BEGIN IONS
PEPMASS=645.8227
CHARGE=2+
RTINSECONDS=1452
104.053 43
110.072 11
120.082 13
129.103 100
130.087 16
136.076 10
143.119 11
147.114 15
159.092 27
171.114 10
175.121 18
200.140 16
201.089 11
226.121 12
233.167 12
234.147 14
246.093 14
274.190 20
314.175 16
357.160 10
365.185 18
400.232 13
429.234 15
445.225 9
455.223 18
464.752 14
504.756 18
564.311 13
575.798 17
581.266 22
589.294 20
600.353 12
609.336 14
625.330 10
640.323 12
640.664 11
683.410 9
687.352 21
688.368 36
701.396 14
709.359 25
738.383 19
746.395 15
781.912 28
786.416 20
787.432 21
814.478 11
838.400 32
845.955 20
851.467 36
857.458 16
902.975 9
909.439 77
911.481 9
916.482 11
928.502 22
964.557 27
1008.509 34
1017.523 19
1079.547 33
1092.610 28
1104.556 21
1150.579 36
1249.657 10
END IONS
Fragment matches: imm. W at 159.092, y_1+ at 175.121, y_2+ at 274.190, b_3-H2O+ at 357.160, y_5+ at 589.294, y_6+ at 688.368, y_7+ at 787.432, y_8+ at 916.482, y_9+ at 1017.523, y_10+ at 1104.556
Proposed sequence: WSTEVVAEDVR (prob. 99%)
Molecular formula: C56H87N15O20 | Calculated monoisotopic mass: 1289.6252 Da | Intensity explained: 16% | Bond coverage: 8 of 10 | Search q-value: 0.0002 | Protein match: Single-stranded DNA-binding protein (DEACI_0417, A0A8S0W6F2) | Position in protein: 91-101 | Organism: Acididesulfobacillus acetoxydans | Measured neutral mass: 1289.631 Da
Likely co-fragmented peptide: MNKAELVAAVAEKTDMSK, 3+, precursor 646.00. Ions: y_1+ at 147.114, y_2+ at 234.147, b_2+ at 246.093, y_3+ at 365.185, b_4+ at 445.225, y_5+ at 581.266, b_6+ at 687.352, y_6+ at 709.359, y_7+ at 838.400, b_8+ at 857.458, y_8+ at 909.439, b_9+ at 928.502, y_9+ at 1008.509, y_10+ at 1079.547, y_11+ at 1150.579, y_12+ at 1249.657

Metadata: Organism: Acididesulfobacillus acetoxydans. The sample: strain: DSM 29876; material: cells; medium: anoxic basal medium with glycerol and yeast extract; time: mid-exponential phase; treatment: nitrate as electron acceptor (20 mM nitrate). The protease used was trypsin. Note that the data were acquired on Orbitrap Exploris 480 with HCD fragmentation.